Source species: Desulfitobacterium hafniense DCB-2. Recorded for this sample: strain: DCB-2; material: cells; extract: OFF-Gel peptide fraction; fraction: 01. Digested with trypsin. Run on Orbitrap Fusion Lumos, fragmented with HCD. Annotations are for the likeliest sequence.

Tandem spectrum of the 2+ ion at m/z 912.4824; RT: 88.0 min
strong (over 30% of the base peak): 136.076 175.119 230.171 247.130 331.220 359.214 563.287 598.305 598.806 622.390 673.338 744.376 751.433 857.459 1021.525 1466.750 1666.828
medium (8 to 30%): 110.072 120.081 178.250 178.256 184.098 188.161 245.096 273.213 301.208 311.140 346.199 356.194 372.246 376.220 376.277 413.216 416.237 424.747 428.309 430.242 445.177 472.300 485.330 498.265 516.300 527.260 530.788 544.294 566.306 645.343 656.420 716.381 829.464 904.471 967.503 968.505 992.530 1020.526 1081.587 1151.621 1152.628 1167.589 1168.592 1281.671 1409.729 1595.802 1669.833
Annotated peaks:
120.08  immonium F
136.08  immonium Y
175.12  y1+
230.17  intact tag
331.22  a1+
356.19  y3-NH3+
359.21  b1+
413.22  y4-NH3+
416.24  b2+
430.24  y4+
516.30  a3+
544.29  b3+
645.34  a4+
673.34  b4+
716.38  a5+
744.38  b5+
829.46  a6+
857.46  b6+
967.50  y8+
992.53  a7+
1020.53  b7+
1021.53  b7+ isotope
1151.62  y10+
1167.59  b8+
Candidate peptides:
  [+229.1629]-EGQEAIYFINGPTR (almost certain, 99%)
Mods: a TMT 6/10/11-plex tag on the N-terminus | Molecular formula: C79[13C]4H127N20[15N]O25 | Calculated monoisotopic mass: 1822.9417 Da | Share of listed intensity explained: 47% | Source protein: Chaperone protein HtpG (htpG, Q24VT7) | Location: 412-425 | Observed mass: 1822.950 Da